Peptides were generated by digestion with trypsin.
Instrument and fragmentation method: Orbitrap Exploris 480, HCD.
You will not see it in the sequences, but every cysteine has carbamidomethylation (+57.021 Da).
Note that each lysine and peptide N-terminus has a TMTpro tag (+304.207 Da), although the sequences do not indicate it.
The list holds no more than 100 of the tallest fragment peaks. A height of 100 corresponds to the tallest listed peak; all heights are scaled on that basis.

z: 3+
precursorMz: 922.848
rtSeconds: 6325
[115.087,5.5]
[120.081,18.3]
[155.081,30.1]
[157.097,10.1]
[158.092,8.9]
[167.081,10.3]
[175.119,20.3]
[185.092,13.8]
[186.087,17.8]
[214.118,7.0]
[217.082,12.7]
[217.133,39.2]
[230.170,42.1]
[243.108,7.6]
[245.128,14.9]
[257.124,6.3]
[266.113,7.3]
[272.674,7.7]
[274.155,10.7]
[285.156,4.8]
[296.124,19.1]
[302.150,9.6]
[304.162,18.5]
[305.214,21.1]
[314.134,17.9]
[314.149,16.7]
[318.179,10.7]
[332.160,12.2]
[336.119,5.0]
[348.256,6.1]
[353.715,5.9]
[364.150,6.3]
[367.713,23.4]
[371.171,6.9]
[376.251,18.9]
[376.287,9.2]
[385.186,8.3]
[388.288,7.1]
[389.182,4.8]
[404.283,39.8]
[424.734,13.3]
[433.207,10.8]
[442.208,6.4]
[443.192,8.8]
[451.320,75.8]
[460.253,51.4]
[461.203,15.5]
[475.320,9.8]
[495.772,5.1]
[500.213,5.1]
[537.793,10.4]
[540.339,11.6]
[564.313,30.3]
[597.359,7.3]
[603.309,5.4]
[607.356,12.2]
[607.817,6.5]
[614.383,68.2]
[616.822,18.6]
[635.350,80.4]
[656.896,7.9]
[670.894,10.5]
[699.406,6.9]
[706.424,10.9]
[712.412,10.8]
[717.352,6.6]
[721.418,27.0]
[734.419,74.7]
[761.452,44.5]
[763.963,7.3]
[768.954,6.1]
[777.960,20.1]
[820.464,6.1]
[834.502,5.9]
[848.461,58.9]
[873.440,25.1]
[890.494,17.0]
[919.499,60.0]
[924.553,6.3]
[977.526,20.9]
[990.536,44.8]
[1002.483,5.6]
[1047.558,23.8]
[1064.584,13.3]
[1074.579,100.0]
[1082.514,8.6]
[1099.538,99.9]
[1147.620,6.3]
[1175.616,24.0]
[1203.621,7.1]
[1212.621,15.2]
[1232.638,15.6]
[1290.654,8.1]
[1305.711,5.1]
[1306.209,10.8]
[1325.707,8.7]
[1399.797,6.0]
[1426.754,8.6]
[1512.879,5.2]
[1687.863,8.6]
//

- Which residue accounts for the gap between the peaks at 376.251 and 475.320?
  Gap: 99.069 | Match: valine (V) | Residue mass: 99.068

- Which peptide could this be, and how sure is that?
  AVGKDNFTLIPEGVNGIEER
Probability: 0.99
Other possibilities: n/a

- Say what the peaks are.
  {"175.12": "y1", "304.16": "y2", "433.21": "y3", "603.31": "y5", "717.35": "y6", "873.44": "y8", "1002.48": "y9", "1099.54": "y10", "1212.62": "y11", "1325.71": "y12", "1426.75": "y13", "1687.86": "y15", "376.25": "b1", "475.32": "b2", "540.34": "b5++", "597.36": "b6++", "670.89": "b7++", "721.42": "b8++", "777.96": "b9++", "834.50": "b10++", "158.09": "y1-NH3", "1082.51": "y10-NH3", "712.41": "b8-H2O++", "768.95": "b9-H2O++", "348.26": "a1", "285.16": "int. NGI", "120.08": "imm F", "305.21": "tag ion"}
Likely interfering peptide: VCAVNAAGQGPFSEPSEFYK (3+), giving y1 451.32, b2 564.31, y2 614.38, b3 635.35, b4 734.42, y3 761.45, b5 848.46, y4 890.49, b6 919.50, y5 977.53, b7 990.54, b8 1047.56, y6 1074.58, b9 1175.62, y7 1203.62, b10 1232.64, y8 1290.65